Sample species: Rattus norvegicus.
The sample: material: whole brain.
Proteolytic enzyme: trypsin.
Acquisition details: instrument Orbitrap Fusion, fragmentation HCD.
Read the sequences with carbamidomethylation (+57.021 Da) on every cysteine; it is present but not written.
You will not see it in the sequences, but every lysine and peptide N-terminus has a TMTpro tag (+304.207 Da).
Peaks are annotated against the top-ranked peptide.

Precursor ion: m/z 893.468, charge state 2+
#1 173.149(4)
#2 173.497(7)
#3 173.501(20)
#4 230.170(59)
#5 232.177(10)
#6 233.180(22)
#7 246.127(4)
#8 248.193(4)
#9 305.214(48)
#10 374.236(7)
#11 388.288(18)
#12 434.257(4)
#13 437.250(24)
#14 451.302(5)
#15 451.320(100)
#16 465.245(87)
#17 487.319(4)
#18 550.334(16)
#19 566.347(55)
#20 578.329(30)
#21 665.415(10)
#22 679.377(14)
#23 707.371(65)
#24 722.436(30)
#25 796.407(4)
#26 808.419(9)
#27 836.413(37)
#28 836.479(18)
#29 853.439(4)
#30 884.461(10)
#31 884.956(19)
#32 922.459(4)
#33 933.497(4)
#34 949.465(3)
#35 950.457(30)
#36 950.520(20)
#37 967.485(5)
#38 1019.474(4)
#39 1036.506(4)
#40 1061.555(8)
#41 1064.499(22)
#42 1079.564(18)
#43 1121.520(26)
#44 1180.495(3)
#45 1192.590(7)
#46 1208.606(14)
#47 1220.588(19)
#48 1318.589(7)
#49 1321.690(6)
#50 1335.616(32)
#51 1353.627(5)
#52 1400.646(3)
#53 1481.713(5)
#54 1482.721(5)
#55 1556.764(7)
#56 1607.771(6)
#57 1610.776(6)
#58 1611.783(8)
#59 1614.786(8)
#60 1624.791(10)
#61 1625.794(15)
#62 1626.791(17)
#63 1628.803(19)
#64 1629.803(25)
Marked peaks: 451.320 y1 +K | 566.347 y2 +D | 665.415 y3 +V | 722.436 y4 +G | 836.479 y5 +N | 950.520 y6 +N | 1079.564 y7 +E | 1208.606 y8 +E | 1321.690 y9 +L | 465.245 b1 +C | 578.329 b2 +L | 707.371 b3 +E | 836.413 b4 +E | 950.457 b5 +N | 1064.499 b6 +N | 1121.520 b7 +G | 1220.588 b8 +V | 1335.616 b9 +D | 933.497 y6-17 | 1061.555 y7-18 | 1318.589 b9-17 | 437.250 a1 | 550.334 a2 | 679.377 a3 | 808.419 a4 | 922.459 a5 | 1036.506 a6 | 1192.590 a8 | 884.461 precursor-18^2 | 884.956 precursor-17^2 | 305.214 tag ion
Assignment: CLEENNGVDK
Conf.: likely
Alternatives: CIEENNGVDK (unlikely)